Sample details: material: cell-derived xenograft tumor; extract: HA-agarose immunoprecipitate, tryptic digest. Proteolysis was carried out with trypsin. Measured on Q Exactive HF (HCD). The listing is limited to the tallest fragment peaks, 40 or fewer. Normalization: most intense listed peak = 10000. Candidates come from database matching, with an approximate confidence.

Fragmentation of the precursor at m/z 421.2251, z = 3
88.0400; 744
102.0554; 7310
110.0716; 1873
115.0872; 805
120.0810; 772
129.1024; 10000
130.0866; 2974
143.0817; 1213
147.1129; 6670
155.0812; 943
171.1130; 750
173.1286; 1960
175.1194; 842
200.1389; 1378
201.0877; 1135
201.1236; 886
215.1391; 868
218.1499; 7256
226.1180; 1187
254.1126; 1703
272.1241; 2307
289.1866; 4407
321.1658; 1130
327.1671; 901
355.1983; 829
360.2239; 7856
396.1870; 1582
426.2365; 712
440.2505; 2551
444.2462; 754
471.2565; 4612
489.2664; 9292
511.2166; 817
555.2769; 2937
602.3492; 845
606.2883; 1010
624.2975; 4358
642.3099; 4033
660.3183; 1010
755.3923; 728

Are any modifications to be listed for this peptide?
No, nothing to report.

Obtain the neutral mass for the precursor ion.
1260.653 Da. Working: subtract the proton mass 1.00728 from the m/z, then multiply by 3.

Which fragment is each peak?
88.04 immonium D, 102.06 a(1), 115.09 internal AA-CO, 129.10 y(1)-H2O, 130.09 y(1)-NH3, 143.08 internal AA, 147.11 y(1), 200.14 y(2)-H2O, 201.09 internal EA, 201.12 y(2)-NH3, 218.15 y(2), 254.11 internal EAA-H2O, 272.12 internal EAA, 289.19 y(3), 327.17 b(3)-H2O, 360.22 y(4), 440.25 b(4)-H2O, 444.25 internal SKLD, 471.26 y(5)-H2O, 489.27 y(5), 555.28 b(5)-H2O, 602.35 y(6), 642.31 b(6)-H2O, 660.32 b(6), 755.39 b(7)-H2O

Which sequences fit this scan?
{"ESKLDSLEAAAK": "near certain"}